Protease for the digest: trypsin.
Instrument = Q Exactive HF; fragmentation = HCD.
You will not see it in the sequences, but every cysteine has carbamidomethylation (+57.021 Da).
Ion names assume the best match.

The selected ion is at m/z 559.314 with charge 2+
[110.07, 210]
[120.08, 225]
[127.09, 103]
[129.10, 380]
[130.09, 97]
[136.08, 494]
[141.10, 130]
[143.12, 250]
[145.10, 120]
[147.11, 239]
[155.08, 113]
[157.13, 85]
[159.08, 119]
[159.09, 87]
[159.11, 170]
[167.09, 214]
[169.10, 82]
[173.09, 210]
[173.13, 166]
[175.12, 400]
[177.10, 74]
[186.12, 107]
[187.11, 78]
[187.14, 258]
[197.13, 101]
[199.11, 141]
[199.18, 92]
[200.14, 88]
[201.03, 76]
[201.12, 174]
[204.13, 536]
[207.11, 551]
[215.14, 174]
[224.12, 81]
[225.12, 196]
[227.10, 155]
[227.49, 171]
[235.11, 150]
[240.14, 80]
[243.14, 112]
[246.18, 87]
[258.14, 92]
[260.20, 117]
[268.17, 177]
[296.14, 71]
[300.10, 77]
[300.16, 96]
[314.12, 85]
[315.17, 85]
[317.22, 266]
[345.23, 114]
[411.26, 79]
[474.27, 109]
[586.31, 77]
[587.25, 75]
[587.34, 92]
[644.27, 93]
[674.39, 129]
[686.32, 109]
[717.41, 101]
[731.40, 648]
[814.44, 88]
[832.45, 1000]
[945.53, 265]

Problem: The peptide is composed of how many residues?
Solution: 11 residues in total.

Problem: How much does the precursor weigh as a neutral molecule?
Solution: 1116.613 Da, i.e. (m/z − 1.00728) × 2.

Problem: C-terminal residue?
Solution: Arginine (R)

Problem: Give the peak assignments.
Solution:
ion	m/z
y(1) +R	175.12
y(3) +IG	345.23
y(4) +E	474.27
y(5) +I	587.34
y(6) +S	674.39
y(7) +G	731.40
y(8) +T	832.45
y(9) +I	945.53
b(2) +AT	173.09
y(8)-18	814.44
b(2)-18	155.08
b(3)-18	268.17
a(2)	145.10
internal-GSI-18	240.14
internal-GSI	258.14
internal-EIG	300.16

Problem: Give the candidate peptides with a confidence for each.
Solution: ATITGSIEIGR
Estimated confidence: 99%